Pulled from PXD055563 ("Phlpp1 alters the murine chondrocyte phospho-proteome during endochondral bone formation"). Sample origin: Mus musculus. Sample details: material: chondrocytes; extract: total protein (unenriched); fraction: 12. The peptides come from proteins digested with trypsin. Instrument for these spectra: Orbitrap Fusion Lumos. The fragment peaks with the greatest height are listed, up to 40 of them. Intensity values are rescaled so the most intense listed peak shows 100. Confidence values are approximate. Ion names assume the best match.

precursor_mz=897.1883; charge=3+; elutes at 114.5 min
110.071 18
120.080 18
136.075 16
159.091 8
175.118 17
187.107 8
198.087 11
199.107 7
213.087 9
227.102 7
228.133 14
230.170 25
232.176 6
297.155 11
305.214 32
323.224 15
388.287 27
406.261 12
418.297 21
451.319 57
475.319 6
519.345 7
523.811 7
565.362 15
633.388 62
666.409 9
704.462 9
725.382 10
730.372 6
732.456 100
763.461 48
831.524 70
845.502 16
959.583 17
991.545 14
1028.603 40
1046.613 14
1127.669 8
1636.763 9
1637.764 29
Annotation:
y1: 451.319
y2: 565.362
y3: 666.409
y4: 763.461
y6: 991.545
b1: 406.261
b2: 519.345
b3: 633.388
b4: 732.456
b5: 831.524
b6: 959.583
b7: 1046.613
b7-H2O: 1028.603
b8-H2O: 1127.669
a4: 704.462
int. SV: 187.107
int. PT: 199.107
int. LN: 228.133
intact tag: 305.214
First choice: [TMTpro]-TLNVVQSVLNINVNNPTNK[TMTpro]
How sure: very high, 99%
Modifications: a TMTpro tag on the N-terminus and a TMTpro tag on K19
Molecular formula: C105[13C]14H203N29[15N]4O36
Monoisotopic mass: 2688.5420 Da
Precursor mass error: +0.4 ppm
Explained intensity: 65%
Protein: Nucleolar protein 8 (Nol8, Q3UHX0)
Observed mass: 2688.543 Da
Order not fixed by the main ion series: V8-V13